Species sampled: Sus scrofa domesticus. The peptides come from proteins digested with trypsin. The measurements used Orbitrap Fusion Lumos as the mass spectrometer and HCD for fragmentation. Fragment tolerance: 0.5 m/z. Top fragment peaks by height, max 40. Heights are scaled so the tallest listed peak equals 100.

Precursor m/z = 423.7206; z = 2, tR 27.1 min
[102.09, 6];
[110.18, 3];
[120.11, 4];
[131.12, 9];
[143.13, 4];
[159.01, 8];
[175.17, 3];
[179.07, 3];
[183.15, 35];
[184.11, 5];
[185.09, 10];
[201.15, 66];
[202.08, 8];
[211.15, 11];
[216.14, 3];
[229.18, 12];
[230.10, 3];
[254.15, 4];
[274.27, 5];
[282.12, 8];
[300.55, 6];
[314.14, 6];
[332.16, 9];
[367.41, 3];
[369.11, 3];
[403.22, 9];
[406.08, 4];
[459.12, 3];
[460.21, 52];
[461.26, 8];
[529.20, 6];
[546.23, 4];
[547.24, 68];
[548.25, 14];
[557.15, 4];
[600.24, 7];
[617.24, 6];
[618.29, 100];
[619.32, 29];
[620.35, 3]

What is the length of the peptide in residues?
The peptide has 8 residues.

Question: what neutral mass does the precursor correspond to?
Computed: 845.427 Da. Method: (m/z − 1.00728) × 2.

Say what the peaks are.
ion	m/z
a1	102.09
imm. F	120.11
y1	185.09
a2	201.15
b2-H2O	211.15
b2	229.18
y5²⁺	274.27
b3-H2O	282.12
y2-H2O	314.14
y2	332.16
b4-H2O	369.11
y3	403.22
y4	460.21
y4 M+1	461.26
y5-H2O	529.20
y5	547.24
y5 M+1	548.25
y6-H2O	600.24
y6	618.29
y6 M+1	619.32

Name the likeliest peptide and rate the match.
EVASGAFR[Label:13C(6)15N(4)] (prob. 99%)

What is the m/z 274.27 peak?
For m/z 274.27, the assignment is y5²⁺: the last 5 residues (SGAFR), charge 2+.

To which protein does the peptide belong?
Chondroadherin (CHAD, A0A8D0ZWX7), residues 89 to 96 (other genes whose proteins hold it: 2).

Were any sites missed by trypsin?
No missed cleavages.

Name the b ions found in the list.
b2.